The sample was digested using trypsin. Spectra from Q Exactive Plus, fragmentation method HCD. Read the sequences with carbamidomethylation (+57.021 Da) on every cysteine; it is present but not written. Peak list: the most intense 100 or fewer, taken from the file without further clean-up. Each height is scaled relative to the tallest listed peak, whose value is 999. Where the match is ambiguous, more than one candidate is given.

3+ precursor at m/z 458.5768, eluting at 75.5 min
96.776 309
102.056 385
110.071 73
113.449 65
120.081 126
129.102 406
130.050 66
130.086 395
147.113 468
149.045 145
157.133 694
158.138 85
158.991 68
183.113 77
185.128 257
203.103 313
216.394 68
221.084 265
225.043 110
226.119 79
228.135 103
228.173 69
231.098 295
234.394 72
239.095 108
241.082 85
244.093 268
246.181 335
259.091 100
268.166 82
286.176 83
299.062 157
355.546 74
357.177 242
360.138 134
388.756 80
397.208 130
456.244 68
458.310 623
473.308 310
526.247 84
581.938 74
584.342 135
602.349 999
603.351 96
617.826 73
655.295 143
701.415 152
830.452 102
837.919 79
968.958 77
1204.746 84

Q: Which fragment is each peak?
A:
147.113 → y1 +K
246.181 → y2 +V
473.308 → y4 +NI
602.349 → y5 +E
701.415 → y6 +V
830.452 → y7 +E
185.128 → b2 +AL
286.176 → b3 +T
129.102 → y1-H2O
130.086 → y1-NH3
584.342 → y5-H2O
268.166 → b3-H2O
397.208 → b4-H2O
526.247 → b5-H2O
655.295 → b6-H2O
157.133 → a2
203.103 → TE-CO internal
228.135 → NI internal
231.098 → TE internal
241.082 → EE-H2O internal
244.093 → EN internal
259.091 → EE internal
357.177 → ENI internal
360.138 → TEE internal
456.244 → VENI internal
102.056 → E immonium
158.138 → a2 13C
603.351 → y5 13C

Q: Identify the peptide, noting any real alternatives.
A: {"ALTEEEVENIVK": "almost certain"}

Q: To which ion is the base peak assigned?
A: m/z 602.349 is identified as y5, representing the last 5 residues (ENIVK), charge 1+.

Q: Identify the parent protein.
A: Probable NADH-dependent flavin oxidoreductase YqiG (yqiG, P54524, Bacillus subtilis), residues 138 to 149.